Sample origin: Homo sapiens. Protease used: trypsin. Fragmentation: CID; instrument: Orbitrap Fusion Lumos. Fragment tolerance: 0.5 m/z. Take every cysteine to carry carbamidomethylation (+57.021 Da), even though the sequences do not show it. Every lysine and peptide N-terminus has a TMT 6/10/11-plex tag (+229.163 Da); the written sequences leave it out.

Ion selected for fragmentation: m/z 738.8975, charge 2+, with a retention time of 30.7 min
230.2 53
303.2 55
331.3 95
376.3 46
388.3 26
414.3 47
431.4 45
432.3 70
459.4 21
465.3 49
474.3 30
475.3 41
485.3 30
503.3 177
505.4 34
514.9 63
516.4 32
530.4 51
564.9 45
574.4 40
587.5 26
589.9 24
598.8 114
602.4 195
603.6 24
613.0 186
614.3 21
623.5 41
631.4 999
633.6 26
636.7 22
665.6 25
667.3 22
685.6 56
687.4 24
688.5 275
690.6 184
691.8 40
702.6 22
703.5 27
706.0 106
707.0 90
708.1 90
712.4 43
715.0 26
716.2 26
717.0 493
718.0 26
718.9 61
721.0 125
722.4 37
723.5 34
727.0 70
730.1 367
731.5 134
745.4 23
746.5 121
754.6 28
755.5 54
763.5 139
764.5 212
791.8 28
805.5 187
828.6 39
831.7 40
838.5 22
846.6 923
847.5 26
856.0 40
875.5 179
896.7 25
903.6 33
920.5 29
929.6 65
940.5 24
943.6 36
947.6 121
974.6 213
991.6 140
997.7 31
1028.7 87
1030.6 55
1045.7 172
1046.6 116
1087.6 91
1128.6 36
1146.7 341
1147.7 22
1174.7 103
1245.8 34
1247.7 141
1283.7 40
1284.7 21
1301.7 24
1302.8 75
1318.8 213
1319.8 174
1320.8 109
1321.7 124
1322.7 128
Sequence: TTAVEDTVQAGR - 0.99
Explained intensity: 48% | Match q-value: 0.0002
Labelled peaks: {"b1": 331.3, "y4": 431.4, "b2": 432.3, "a3": 475.3, "b3-H2O": 485.3, "b3": 503.3, "y5": 530.4, "a4": 574.4, "b4": 602.4, "b4 iso1": 603.6, "y6": 631.4, "a5": 703.5, "parent-H2O++": 730.1, "b5": 731.5, "y7": 746.5, "b6-H2O": 828.6, "b6": 846.6, "b6 iso1": 847.5, "y8": 875.5, "b7-H2O": 929.6, "b7": 947.6, "y9": 974.6, "b8-H2O": 1028.7, "y10": 1045.7, "y11-H2O": 1128.6, "y11": 1146.7, "y11 iso1": 1147.7, "b9": 1174.7, "b10": 1245.8, "b11": 1302.8}